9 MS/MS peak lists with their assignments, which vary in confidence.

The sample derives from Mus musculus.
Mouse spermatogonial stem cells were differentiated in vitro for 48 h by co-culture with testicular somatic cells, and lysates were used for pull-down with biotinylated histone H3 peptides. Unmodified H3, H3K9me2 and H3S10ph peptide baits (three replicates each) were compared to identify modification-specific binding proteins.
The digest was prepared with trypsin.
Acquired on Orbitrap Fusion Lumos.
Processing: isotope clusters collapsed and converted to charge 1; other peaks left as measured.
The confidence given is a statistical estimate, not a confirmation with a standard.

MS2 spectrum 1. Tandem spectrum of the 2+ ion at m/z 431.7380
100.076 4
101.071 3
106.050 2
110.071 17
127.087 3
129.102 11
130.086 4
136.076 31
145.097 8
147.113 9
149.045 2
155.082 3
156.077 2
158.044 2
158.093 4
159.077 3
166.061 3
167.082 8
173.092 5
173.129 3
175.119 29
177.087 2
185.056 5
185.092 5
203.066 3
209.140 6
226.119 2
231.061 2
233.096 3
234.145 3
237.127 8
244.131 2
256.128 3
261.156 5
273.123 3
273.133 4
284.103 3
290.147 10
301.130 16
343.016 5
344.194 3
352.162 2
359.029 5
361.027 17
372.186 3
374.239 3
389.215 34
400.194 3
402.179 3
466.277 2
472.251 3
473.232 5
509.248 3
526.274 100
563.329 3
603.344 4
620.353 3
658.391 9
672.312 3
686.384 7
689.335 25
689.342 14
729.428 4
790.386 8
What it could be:
#1 KTEELNK isolated at M+1 (long shot)
Matched peaks:
100.076 4 unknown
101.071 3 unknown
106.050 2 unknown
110.071 17 unknown
127.087 3 unknown
129.102 11 y1-H2O
130.086 4 y1-NH3
136.076 31 unknown
145.097 8 unknown
147.113 9 y1
149.045 2 unknown
155.082 3 unknown
156.077 2 unknown
158.044 2 unknown
158.093 4 unknown
159.077 3 unknown
166.061 3 unknown
167.082 8 unknown
173.092 5 unknown
173.129 3 unknown
175.119 29 unknown
177.087 2 unknown
185.056 5 unknown
185.092 5 unknown
203.066 3 unknown
209.140 6 unknown
226.119 2 unknown
231.061 2 unknown
233.096 3 unknown
234.145 3 unknown
237.127 8 unknown
244.131 2 y2-NH3
256.128 3 unknown
261.156 5 y2
273.123 3 unknown
273.133 4 unknown
284.103 3 unknown
290.147 10 unknown
301.130 16 unknown
343.016 5 unknown
344.194 3 unknown
352.162 2 unknown
359.029 5 unknown
361.027 17 unknown
372.186 3 unknown
374.239 3 y3
389.215 34 unknown
400.194 3 unknown
402.179 3 unknown
466.277 2 unknown
472.251 3 unknown
473.232 5 unknown
509.248 3 unknown
526.274 100 unknown
563.329 3 unknown
603.344 4 unknown
620.353 3 unknown
658.391 9 unknown
672.312 3 unknown
686.384 7 unknown
689.335 25 unknown
689.342 14 unknown
729.428 4 unknown
790.386 8 unknown

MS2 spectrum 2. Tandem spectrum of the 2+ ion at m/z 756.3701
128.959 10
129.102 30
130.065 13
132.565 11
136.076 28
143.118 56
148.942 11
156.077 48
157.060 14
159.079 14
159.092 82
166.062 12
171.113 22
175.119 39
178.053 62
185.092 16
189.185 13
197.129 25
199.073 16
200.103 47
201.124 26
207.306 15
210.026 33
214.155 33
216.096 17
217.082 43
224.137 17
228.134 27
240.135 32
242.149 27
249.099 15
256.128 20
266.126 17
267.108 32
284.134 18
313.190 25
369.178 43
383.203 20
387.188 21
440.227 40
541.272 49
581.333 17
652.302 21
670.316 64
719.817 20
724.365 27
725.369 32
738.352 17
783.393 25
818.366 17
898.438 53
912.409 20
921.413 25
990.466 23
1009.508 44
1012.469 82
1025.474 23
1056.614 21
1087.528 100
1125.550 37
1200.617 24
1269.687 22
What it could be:
#1 GLSELNDIETGVQH (near certain)
Mods: none | Taxon: Mus musculus | Order not shown by the fragments: G1-L2, S3-E4
Matched peaks:
128.959 10 unknown
129.102 30 unknown
130.065 13 unknown
132.565 11 unknown
136.076 28 unknown
143.118 56 a2
148.942 11 unknown
156.077 48 y1
157.060 14 unknown
159.079 14 unknown
159.092 82 unknown
166.062 12 unknown
171.113 22 b2
175.119 39 unknown
178.053 62 unknown
185.092 16 unknown
189.185 13 unknown
197.129 25 unknown
199.073 16 unknown
200.103 47 unknown
201.124 26 unknown
207.306 15 unknown
210.026 33 unknown
214.155 33 unknown
216.096 17 unknown
217.082 43 unknown
224.137 17 unknown
228.134 27 unknown
240.135 32 b3-H2O
242.149 27 unknown
249.099 15 unknown
256.128 20 unknown
266.126 17 y2-H2O
267.108 32 y2-NH3
284.134 18 y2
313.190 25 unknown
369.178 43 b4-H2O
383.203 20 y3
387.188 21 b4
440.227 40 y4
541.272 49 y5
581.333 17 unknown
652.302 21 y6-H2O
670.316 64 y6
719.817 20 unknown
724.365 27 unknown
725.369 32 unknown
738.352 17 unknown
783.393 25 y7
818.366 17 unknown
898.438 53 y8
912.409 20 unknown
921.413 25 unknown
990.466 23 unknown
1009.508 44 unknown
1012.469 82 y9
1025.474 23 unknown
1056.614 21 unknown
1087.528 100 unknown
1125.550 37 y10
1200.617 24 unknown
1269.687 22 unknown

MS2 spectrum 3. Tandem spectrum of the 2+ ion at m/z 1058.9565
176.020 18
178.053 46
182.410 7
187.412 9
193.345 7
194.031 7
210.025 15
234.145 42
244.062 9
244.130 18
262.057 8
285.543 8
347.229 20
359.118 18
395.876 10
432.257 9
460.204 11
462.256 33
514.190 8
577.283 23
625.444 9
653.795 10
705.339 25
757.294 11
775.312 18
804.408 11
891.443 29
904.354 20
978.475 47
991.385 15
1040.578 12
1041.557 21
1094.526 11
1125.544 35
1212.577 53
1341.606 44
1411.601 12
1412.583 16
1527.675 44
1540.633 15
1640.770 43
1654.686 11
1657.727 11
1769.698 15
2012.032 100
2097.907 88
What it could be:
#1 KDSEEGEESFSSVQDDLSK isolated at M+1 (very likely)
Mods: none | Taxon: Mus musculus | Order not shown by the fragments: K1-D2, S3-E4, G6-E7, S18-K19
Matched peaks:
176.020 18 unknown
178.053 46 unknown
182.410 7 unknown
187.412 9 unknown
193.345 7 unknown
194.031 7 unknown
210.025 15 unknown
234.145 42 y2
244.062 9 unknown
244.130 18 b2
262.057 8 unknown
285.543 8 unknown
347.229 20 y3
359.118 18 internal QDD
395.876 10 unknown
432.257 9 unknown
460.204 11 b4
462.256 33 y4
514.190 8 unknown
577.283 23 y5
625.444 9 unknown
653.795 10 unknown
705.339 25 y6
757.294 11 b7-H2O
775.312 18 b7
804.408 11 y7
891.443 29 y8
904.354 20 b8
978.475 47 y9
991.385 15 b9
1040.578 12 unknown
1041.557 21 unknown
1094.526 11 unknown
1125.544 35 y10
1212.577 53 y11
1341.606 44 y12
1411.601 12 unknown
1412.583 16 unknown
1527.675 44 y14
1540.633 15 unknown
1640.770 43 unknown
1654.686 11 b15
1657.727 11 unknown
1769.698 15 b16
2012.032 100 unknown
2097.907 88 unknown

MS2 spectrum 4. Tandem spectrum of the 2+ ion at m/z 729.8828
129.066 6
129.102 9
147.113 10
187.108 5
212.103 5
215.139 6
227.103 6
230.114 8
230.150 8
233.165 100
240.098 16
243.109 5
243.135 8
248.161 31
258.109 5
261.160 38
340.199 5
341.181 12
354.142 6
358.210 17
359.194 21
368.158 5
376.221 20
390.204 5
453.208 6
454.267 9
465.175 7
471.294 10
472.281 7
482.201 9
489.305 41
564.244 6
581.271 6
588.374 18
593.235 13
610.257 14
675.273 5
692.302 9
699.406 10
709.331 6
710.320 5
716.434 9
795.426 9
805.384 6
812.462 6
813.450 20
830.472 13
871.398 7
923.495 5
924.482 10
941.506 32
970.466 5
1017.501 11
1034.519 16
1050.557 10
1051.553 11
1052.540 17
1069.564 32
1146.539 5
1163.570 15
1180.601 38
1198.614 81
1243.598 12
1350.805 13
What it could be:
#1 FLEQQ[Ammonia-loss]NQVLQTK (toss-up)
#2 FLEQQN[Ammonia-loss]QVLQTK (long shot)
The site of the modification is ambiguous.
Matched peaks (best match):
129.066 6 unknown
129.102 9 y1-H2O
147.113 10 y1
187.108 5 unknown
212.103 5 internal QQ[Ammonia-loss]-CO
215.139 6 internal LE-CO
227.103 6 unknown
230.114 8 internal QT
230.150 8 y2-H2O
233.165 100 a2
240.098 16 internal QQ[Ammonia-loss]
243.109 5 internal NQ
243.135 8 internal LE
248.161 31 y2
258.109 5 internal EQ
261.160 38 b2
340.199 5 unknown
341.181 12 unknown
354.142 6 internal QQ[Ammonia-loss]N
358.210 17 y3-H2O
359.194 21 y3-NH3
368.158 5 unknown
376.221 20 y3
390.204 5 b3
453.208 6 internal Q[Ammonia-loss]NQV
454.267 9 unknown
465.175 7 unknown
471.294 10 y4-H2O
472.281 7 y4-NH3
482.201 9 internal QQ[Ammonia-loss]NQ
489.305 41 y4
564.244 6 unknown
581.271 6 unknown
588.374 18 y5
593.235 13 unknown
610.257 14 unknown
675.273 5 unknown
692.302 9 unknown
699.406 10 y6-NH3
709.331 6 unknown
710.320 5 unknown
716.434 9 y6
795.426 9 unknown
805.384 6 unknown
812.462 6 y7-H2O
813.450 20 y7-NH3
830.472 13 y7
871.398 7 b7
923.495 5 y8-H2O
924.482 10 y8-NH3
941.506 32 y8
970.466 5 b8
1017.501 11 unknown
1034.519 16 unknown
1050.557 10 unknown
1051.553 11 y9-H2O
1052.540 17 y9-NH3
1069.564 32 y9
1146.539 5 unknown
1163.570 15 unknown
1180.601 38 y10-H2O
1198.614 81 y10
1243.598 12 unknown
1350.805 13 unknown

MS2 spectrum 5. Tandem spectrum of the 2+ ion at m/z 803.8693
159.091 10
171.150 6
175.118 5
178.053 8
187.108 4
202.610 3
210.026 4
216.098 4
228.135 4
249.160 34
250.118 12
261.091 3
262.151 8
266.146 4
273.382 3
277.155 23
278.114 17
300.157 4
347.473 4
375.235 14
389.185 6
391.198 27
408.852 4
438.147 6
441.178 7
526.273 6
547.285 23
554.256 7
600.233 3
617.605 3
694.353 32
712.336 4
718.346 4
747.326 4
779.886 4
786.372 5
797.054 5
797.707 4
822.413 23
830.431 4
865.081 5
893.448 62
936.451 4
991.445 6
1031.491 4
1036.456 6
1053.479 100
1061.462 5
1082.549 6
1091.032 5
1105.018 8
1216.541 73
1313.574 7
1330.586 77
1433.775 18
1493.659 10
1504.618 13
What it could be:
#1 IYNYC[Carbamidomethyl]AQFGDISR (near certain)
Mods: carbamidomethylation on C5 | Taxon: Mus musculus | Order not shown by the fragments: G9-D10
Matched peaks:
159.091 10 unknown
171.150 6 unknown
175.118 5 y1
178.053 8 unknown
187.108 4 unknown
202.610 3 unknown
210.026 4 unknown
216.098 4 unknown
228.135 4 unknown
249.160 34 a2
250.118 12 internal YN-CO
261.091 3 unknown
262.151 8 y2
266.146 4 unknown
273.382 3 unknown
277.155 23 b2
278.114 17 internal YN
300.157 4 unknown
347.473 4 unknown
375.235 14 y3
389.185 6 unknown
391.198 27 b3
408.852 4 unknown
438.147 6 internal NYC[Carbamidomethyl]
441.178 7 internal YNY
526.273 6 unknown
547.285 23 y5
554.256 7 b4
600.233 3 unknown
617.605 3 unknown
694.353 32 y6
712.336 4 unknown
718.346 4 unknown
747.326 4 y12²⁺
779.886 4 unknown
786.372 5 unknown
797.054 5 unknown
797.707 4 unknown
822.413 23 y7
830.431 4 unknown
865.081 5 unknown
893.448 62 y8
936.451 4 unknown
991.445 6 unknown
1031.491 4 unknown
1036.456 6 y9-NH3
1053.479 100 y9
1061.462 5 unknown
1082.549 6 unknown
1091.032 5 unknown
1105.018 8 unknown
1216.541 73 y10
1313.574 7 y11-NH3
1330.586 77 y11
1433.775 18 unknown
1493.659 10 y12
1504.618 13 unknown

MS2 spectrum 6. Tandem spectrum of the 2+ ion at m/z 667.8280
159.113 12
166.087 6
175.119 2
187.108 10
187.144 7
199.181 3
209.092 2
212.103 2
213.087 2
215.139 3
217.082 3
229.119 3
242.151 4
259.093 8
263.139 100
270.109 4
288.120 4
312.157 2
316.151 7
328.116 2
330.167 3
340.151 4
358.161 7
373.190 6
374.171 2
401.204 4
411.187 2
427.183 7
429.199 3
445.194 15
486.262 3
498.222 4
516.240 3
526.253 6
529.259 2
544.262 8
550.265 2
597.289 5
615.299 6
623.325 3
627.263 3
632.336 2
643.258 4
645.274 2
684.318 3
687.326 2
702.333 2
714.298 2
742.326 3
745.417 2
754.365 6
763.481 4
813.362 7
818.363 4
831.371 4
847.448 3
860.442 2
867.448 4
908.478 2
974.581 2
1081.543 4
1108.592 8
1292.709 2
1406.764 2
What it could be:
#1 SVEEVASEIQPF (near certain)
Mods: none | Taxon: Mus musculus | Order not shown by the fragments: S1-V2, I9-Q10
Matched peaks:
159.113 12 a2
166.087 6 y1
175.119 2 unknown
187.108 10 b2
187.144 7 unknown
199.181 3 unknown
209.092 2 unknown
212.103 2 unknown
213.087 2 unknown
215.139 3 unknown
217.082 3 internal SE
229.119 3 internal VE
242.151 4 internal IQ
259.093 8 internal EE
263.139 100 y2
270.109 4 internal ASE-H2O
288.120 4 internal ASE
312.157 2 internal SEI-H2O
316.151 7 b3
328.116 2 unknown
330.167 3 internal SEI
340.151 4 internal VEE-H2O
358.161 7 internal VEE
373.190 6 y3-H2O
374.171 2 y3-NH3
401.204 4 internal ASEI
411.187 2 unknown
427.183 7 b4-H2O
429.199 3 internal EEVA
445.194 15 b4
486.262 3 unknown
498.222 4 unknown
516.240 3 unknown
526.253 6 b5-H2O
529.259 2 unknown
544.262 8 b5
550.265 2 unknown
597.289 5 b6-H2O
615.299 6 b6
623.325 3 unknown
627.263 3 unknown
632.336 2 unknown
643.258 4 unknown
645.274 2 unknown
684.318 3 b7-H2O
687.326 2 unknown
702.333 2 b7
714.298 2 unknown
742.326 3 unknown
745.417 2 unknown
754.365 6 unknown
763.481 4 unknown
813.362 7 b8-H2O
818.363 4 unknown
831.371 4 b8
847.448 3 unknown
860.442 2 unknown
867.448 4 unknown
908.478 2 unknown
974.581 2 unknown
1081.543 4 unknown
1108.592 8 unknown
1292.709 2 unknown
1406.764 2 unknown

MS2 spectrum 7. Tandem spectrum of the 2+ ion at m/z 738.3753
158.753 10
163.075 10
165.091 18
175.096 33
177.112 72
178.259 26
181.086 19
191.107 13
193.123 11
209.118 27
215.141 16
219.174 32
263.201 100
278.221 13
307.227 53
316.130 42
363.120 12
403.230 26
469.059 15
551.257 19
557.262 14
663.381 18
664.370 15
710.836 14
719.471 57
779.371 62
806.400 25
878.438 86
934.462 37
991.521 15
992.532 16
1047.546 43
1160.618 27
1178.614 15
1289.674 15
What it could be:
#1 WELLQQVDTSTR (likely)
Matched peaks:
158.753 10 unknown
163.075 10 unknown
165.091 18 unknown
175.096 33 unknown
177.112 72 unknown
178.259 26 unknown
181.086 19 unknown
191.107 13 unknown
193.123 11 unknown
209.118 27 unknown
215.141 16 unknown
219.174 32 unknown
263.201 100 unknown
278.221 13 unknown
307.227 53 unknown
316.130 42 b2
363.120 12 unknown
403.230 26 unknown
469.059 15 unknown
551.257 19 unknown
557.262 14 unknown
663.381 18 unknown
664.370 15 unknown
710.836 14 unknown
719.471 57 unknown
779.371 62 unknown
806.400 25 y7
878.438 86 unknown
934.462 37 y8
991.521 15 unknown
992.532 16 unknown
1047.546 43 y9
1160.618 27 unknown
1178.614 15 unknown
1289.674 15 y11

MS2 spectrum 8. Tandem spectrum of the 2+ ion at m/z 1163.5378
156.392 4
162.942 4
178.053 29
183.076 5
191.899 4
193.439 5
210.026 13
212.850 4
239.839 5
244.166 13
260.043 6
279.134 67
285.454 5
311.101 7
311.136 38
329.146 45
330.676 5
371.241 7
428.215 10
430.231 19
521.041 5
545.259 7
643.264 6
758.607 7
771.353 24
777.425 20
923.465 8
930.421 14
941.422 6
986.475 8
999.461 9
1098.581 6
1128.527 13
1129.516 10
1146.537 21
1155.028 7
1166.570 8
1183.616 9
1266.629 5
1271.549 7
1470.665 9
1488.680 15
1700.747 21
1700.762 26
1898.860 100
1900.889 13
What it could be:
#1 EAQVPTPDTGTDQSKPEN[Deamidated]GEPK (very likely)
Mods: deamidation on N18 | Taxon: Mus musculus | Order not shown by the fragments: E1-Q3, P5-T6, P7-D8, T9-Q13, S14-K15, P16-E17, G19-E20, P21-K22
Matched peaks:
156.392 4 unknown
162.942 4 unknown
178.053 29 unknown
183.076 5 b2-H2O
191.899 4 unknown
193.439 5 unknown
210.026 13 unknown
212.850 4 unknown
239.839 5 unknown
244.166 13 y2
260.043 6 unknown
279.134 67 unknown
285.454 5 unknown
311.101 7 unknown
311.136 38 b3-H2O
329.146 45 b3
330.676 5 unknown
371.241 7 unknown
428.215 10 b4
430.231 19 y4
521.041 5 unknown
545.259 7 y5
643.264 6 unknown
758.607 7 unknown
771.353 24 y7
777.425 20 unknown
923.465 8 unknown
930.421 14 unknown
941.422 6 y18-NH3²⁺
986.475 8 y9
999.461 9 y19²⁺
1098.581 6 unknown
1128.527 13 unknown
1129.516 10 unknown
1146.537 21 unknown
1155.028 7 p-NH3²⁺
1166.570 8 unknown
1183.616 9 unknown
1266.629 5 unknown
1271.549 7 unknown
1470.665 9 y14-H2O
1488.680 15 y14
1700.747 21 unknown
1700.762 26 y16
1898.860 100 y18
1900.889 13 unknown

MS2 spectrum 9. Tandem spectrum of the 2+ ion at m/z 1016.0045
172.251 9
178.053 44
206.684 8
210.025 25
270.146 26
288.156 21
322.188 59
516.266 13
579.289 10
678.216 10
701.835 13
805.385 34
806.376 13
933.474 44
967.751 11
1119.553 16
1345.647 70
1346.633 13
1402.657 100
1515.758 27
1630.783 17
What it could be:
#1 TSVIDLGPEADKPEAADFR (near certain)
Mods: none | Taxon: Mus musculus | Order not shown by the fragments: T1-V3, P8-E9, A10-D11, P13-E14, A15-D17, F18-R19
Matched peaks:
172.251 9 unknown
178.053 44 unknown
206.684 8 unknown
210.025 25 unknown
270.146 26 b3-H2O
288.156 21 b3
322.188 59 y2
516.266 13 b5
579.289 10 y5
678.216 10 unknown
701.835 13 y13²⁺
805.385 34 y7
806.376 13 unknown
933.474 44 y8
967.751 11 unknown
1119.553 16 y10
1345.647 70 y12
1346.633 13 unknown
1402.657 100 y13
1515.758 27 y14
1630.783 17 y15